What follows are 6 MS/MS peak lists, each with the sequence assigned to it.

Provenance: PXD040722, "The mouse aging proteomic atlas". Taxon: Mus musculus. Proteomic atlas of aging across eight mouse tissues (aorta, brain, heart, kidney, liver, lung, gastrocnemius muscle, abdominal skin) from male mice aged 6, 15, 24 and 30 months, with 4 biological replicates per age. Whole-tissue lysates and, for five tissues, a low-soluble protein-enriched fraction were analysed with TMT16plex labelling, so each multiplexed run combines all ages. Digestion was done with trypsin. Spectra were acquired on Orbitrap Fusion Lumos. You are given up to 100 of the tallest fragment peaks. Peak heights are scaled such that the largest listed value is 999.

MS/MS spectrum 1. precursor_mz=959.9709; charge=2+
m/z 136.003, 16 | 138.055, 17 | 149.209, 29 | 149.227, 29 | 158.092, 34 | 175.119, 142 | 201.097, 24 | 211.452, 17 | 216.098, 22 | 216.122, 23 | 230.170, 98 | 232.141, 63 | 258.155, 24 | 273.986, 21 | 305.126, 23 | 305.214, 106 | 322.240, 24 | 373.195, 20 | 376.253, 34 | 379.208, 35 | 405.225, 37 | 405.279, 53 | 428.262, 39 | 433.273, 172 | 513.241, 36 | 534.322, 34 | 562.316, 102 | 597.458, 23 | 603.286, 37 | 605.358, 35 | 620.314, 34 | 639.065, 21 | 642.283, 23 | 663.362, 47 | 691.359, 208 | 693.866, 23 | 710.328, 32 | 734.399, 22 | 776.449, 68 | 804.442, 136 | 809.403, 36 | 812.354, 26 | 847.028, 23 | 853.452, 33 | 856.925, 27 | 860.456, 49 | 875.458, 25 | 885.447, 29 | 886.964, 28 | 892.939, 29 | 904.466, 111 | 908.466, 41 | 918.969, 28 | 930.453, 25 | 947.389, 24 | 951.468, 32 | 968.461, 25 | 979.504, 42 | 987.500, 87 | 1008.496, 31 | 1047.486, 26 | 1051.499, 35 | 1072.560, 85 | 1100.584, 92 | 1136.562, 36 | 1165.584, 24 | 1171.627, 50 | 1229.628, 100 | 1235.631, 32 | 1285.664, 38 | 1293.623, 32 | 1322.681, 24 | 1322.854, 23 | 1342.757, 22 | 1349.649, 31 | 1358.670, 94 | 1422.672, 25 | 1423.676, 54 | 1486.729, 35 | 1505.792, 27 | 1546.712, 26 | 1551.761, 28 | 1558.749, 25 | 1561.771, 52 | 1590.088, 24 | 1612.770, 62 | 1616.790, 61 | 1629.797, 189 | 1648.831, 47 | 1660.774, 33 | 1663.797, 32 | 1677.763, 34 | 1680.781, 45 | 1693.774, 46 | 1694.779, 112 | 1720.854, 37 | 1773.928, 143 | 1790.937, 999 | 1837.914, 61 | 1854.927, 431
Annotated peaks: y(1)-NH3 158.09, y(1) 175.12, y(2)-CH4SO 258.16, y(2)-NH3 305.13, whole tag 305.21, y(3)-CH4SO 405.23, a(1) 405.28, b(1) 433.27, a(2) 534.32, b(2) 562.32, y(5)-CH4SO 620.31, a(3) 663.36, b(3) 691.36, a(4) 776.45, b(4) 804.44, y(8)-CH4SO 904.47, b(5) 951.47, y(8) 968.46, b(6) 1008.50, y(9)-CH4SO 1051.50, b(7)-CH4SO 1072.56, b(7) 1136.56, b(8)-CH4SO 1171.63, b(8) 1235.63, b(9)-CH4SO 1285.66, y(11)-CH4SO 1293.62, y(12)-CH4SO 1422.67
Top candidate: [+304.2071]-QEELM[+15.9949]GQVNTFM[+15.9949]R [0.99]
PTMs: a TMTpro tag on the N-terminus, oxidation on M5 and oxidation on M12
Intensity explained: 29%
Protein match: Deoxyguanosine kinase, mitochondrial (Dguok, Q9QX60)
Residues: 263-275
Taxon: Mus musculus
Order taken from the database: N9-M12

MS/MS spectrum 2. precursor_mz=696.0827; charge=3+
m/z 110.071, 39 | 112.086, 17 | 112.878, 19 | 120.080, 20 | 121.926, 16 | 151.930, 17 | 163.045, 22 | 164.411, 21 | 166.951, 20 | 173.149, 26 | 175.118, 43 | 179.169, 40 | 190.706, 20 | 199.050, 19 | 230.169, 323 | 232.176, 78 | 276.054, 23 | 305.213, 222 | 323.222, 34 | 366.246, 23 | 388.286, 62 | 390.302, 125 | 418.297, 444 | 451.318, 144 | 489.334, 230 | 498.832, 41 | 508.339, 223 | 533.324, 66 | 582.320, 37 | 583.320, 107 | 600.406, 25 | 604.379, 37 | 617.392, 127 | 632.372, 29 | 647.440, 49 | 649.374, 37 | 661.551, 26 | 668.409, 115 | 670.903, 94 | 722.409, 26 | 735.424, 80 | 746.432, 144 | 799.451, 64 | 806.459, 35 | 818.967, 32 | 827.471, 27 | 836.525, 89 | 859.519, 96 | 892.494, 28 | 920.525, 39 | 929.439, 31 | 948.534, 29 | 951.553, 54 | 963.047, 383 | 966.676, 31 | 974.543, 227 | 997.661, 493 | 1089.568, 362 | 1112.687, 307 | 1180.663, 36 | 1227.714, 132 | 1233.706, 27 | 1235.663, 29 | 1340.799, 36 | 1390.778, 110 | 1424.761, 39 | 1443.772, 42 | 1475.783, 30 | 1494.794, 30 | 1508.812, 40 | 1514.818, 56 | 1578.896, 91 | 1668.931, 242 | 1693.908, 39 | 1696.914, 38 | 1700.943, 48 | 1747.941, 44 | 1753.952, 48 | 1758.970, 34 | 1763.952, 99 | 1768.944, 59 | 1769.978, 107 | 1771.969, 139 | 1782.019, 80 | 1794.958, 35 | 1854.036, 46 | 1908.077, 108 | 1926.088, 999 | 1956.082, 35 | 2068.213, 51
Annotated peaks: whole tag 305.21, a(1) 390.30, b(1) 418.30, y(1) 451.32, b(2) 489.33, y(2) 508.34, b(3) 617.39, y(7)^2+ 670.90, y(8)^2+ 735.42, b(4) 746.43, y(9)^2+ 799.45, b(5) 859.52, b(6) 974.54, y(4) 997.66, b(7) 1089.57, y(5) 1112.69, y(6) 1227.71, y(7) 1340.80, b(9) 1578.90, y(10) 1668.93
Top candidate: [+304.2071]-LAQELDDGK[+304.2071]GK[+304.2071] [0.99]
PTMs: a TMTpro tag on the N-terminus, a TMTpro tag on K9 and a TMTpro tag on K11
Intensity explained: 45%
Protein match: Phosphoacetylglucosamine mutase (Pgm3, Q9CYR6)
Residues: 390-400
Taxon: Mus musculus
Order taken from the database: G8-K9

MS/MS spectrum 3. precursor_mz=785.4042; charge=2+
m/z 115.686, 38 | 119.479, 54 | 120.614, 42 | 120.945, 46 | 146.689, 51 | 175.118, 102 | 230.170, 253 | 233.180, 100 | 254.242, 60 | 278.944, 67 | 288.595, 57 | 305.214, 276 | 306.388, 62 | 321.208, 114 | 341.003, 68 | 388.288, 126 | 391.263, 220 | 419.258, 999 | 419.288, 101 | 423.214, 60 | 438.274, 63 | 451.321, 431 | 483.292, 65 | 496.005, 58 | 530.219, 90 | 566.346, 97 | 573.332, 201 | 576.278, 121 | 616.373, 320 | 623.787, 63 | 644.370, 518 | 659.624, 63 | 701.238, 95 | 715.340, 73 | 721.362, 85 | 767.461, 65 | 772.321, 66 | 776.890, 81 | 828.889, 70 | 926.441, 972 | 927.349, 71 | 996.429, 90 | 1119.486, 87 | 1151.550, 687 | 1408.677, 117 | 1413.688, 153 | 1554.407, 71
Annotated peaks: whole tag 305.21, a(1) 391.26, b(1) 419.26, y(1) 451.32, y(2) 566.35, b(3) 573.33, y(8)^2+ 576.28, a(4) 616.37, b(4) 644.37, y(3) 715.34, precursor-NH3^2+ 776.89, y(5) 926.44, b(8) 1119.49, y(8) 1151.55
Top candidate: [+304.2071]-NPGAPNC[+45.9877]DK[+304.2071] [0.90]
Protein match: Sarcalumenin (Srl, Q7TQ48)
Residues: 450-458
Taxon: Mus musculus

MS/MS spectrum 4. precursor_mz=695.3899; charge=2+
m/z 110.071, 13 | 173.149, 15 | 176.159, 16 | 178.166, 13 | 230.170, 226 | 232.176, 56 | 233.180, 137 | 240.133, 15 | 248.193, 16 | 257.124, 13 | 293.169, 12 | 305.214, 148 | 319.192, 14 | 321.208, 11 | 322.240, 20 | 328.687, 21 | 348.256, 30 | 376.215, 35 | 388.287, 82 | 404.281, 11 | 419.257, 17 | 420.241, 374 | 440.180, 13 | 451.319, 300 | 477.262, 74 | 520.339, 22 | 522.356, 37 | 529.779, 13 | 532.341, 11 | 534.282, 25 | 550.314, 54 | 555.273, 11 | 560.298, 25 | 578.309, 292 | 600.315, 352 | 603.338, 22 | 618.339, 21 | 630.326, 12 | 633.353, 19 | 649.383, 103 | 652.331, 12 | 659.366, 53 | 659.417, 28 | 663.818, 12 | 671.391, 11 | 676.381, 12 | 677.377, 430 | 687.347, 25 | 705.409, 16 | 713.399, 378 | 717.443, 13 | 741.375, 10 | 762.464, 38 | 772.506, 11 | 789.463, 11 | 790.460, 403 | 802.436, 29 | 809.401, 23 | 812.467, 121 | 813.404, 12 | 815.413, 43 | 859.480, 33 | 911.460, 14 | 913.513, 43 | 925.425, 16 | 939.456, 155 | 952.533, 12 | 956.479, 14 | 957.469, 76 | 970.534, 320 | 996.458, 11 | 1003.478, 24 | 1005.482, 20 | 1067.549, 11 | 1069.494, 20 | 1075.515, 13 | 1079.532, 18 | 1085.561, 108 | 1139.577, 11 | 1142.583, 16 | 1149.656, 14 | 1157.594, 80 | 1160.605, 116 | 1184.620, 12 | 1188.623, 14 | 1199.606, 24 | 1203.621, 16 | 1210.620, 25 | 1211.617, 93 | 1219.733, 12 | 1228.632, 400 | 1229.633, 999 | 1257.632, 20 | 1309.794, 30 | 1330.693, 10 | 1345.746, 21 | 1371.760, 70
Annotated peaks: whole tag 305.21, b(1) 420.24, y(1) 451.32, b(2) 477.26, a(3) 550.31, b(3)-H2O 560.30, b(3) 578.31, y(2) 600.32, a(4) 649.38, b(4)-H2O 659.37, b(4) 677.38, y(3) 713.40, a(5) 762.46, b(5) 790.46, y(4) 812.47, a(6) 911.46, y(5) 913.51, b(6) 939.46, y(6)-H2O 952.53, y(6) 970.53
Top candidate: [+304.2071]-DGTVLC[+45.9877]K[+304.2071] [0.90]

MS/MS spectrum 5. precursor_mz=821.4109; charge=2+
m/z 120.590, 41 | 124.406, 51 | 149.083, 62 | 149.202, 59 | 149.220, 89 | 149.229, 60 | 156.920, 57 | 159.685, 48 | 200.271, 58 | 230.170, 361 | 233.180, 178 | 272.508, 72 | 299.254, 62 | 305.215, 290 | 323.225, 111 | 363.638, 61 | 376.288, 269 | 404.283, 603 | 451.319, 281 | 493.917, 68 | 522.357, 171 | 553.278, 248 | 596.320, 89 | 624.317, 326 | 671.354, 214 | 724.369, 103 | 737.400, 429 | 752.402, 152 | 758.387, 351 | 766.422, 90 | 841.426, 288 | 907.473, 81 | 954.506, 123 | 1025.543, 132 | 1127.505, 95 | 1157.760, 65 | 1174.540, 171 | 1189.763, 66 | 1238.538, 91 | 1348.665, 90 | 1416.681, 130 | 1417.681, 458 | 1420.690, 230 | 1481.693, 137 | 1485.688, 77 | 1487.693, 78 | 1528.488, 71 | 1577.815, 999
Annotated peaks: whole tag 305.22, a(1) 376.29, b(1) 404.28, y(1) 451.32, y(2) 522.36, b(2) 553.28, a(3) 596.32, b(3) 624.32, y(3) 671.35, b(4) 737.40, y(4) 758.39, y(5)-CH4SO 841.43, b(6)-CH4SO 907.47, y(6)-CH4SO 954.51, y(7)-CH4SO 1025.54, b(8)-CH4SO 1127.51, y(8)-CH4SO 1174.54, y(8) 1238.54
Top candidate: [+304.2071]-VC[+45.9877]ALM[+15.9949]SC[+45.9877]AK[+304.2071] [0.90]
Protein match: Aldo-keto reductase family 1 member B1 (Akr1b1, P45376)
Residues: 298-306
Taxon: Mus musculus

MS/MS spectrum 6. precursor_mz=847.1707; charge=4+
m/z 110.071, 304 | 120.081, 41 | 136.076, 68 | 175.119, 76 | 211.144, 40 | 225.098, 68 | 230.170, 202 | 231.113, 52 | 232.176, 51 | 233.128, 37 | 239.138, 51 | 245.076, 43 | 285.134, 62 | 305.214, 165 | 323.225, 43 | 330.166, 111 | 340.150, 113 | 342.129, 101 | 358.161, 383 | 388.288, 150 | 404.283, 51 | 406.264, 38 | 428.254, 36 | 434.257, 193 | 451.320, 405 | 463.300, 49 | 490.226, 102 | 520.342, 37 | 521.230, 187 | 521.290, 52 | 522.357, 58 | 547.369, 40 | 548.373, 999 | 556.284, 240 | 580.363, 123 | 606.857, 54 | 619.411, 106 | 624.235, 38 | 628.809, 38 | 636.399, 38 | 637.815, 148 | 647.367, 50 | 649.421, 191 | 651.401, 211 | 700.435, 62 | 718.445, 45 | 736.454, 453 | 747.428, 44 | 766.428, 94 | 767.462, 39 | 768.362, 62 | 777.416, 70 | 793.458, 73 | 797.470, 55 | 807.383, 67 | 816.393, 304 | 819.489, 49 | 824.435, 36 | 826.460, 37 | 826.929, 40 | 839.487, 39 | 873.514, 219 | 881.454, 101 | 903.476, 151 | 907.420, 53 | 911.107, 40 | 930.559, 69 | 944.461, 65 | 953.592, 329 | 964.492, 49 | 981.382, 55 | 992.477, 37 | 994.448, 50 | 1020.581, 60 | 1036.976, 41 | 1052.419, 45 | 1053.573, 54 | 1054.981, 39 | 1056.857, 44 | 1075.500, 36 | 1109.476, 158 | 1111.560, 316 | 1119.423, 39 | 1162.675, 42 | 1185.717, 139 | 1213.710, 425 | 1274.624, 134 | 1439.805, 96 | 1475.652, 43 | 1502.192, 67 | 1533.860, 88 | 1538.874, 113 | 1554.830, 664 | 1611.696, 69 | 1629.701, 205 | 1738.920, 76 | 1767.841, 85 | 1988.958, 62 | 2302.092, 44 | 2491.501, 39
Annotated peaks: immonium H 110.07, immonium F 120.08, immonium Y 136.08, internal HS 225.10, internal ED 245.08, internal FH 285.13, whole tag 305.21, internal PED 342.13, a(1) 406.26, y(5)-H2O^2+ 428.25, b(1) 434.26, y(1) 451.32, internal SK[+304.2071] 520.34, b(2) 521.29, y(2) 548.37, b(6)-NH3^2+ 647.37, y(3) 649.42, y(4)-H2O 718.45, y(4) 736.45, y(5) 873.51, y(13)-H2O^2+ 907.42, b(11)^2+ 944.46, b(3) 953.59, y(6) 1020.58, a(5) 1185.72, b(5) 1213.71, b(7) 1439.81, b(8) 1554.83, b(10) 1738.92, y(13)-CH4SO 1767.84, b(12) 1988.96, b(15)-CH4SO 2302.09
Top candidate: [+304.2071]-ESK[+304.2071]PYPEDPSC[+45.9877]TM[+15.9949]TEFHSTPK[+304.2071] [0.90]
Protein match: Aminopeptidase N (Anpep, P97449)
Residues: 253-273
Taxon: Mus musculus